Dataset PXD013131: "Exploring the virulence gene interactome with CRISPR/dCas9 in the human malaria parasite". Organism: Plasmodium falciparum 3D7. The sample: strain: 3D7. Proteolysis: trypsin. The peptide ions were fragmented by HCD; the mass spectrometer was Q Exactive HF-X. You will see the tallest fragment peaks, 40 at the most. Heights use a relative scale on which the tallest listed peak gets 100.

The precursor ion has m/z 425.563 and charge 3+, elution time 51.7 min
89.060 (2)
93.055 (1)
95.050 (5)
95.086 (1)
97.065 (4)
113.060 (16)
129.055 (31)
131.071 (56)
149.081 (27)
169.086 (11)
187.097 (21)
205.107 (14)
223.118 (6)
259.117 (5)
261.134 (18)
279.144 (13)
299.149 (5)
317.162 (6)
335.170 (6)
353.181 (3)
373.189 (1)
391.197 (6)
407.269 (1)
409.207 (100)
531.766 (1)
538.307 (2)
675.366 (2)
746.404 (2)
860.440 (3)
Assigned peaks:
407.269	y3 +FLK
538.307	y4 +M
675.366	y5 +H
746.404	y6 +A
860.440	y7 +N
531.766	y9++ +AM
Proposed sequence: IVAMNAHMFLK [90%]
Formula: C58H95N15O13S2; Calculated monoisotopic mass: 1273.6675 Da; Intensity explained: 3%; Backbone bonds with an ion: 6 of 10; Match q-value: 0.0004; Species: Plasmodium falciparum; Precursor neutral mass: 1273.667 Da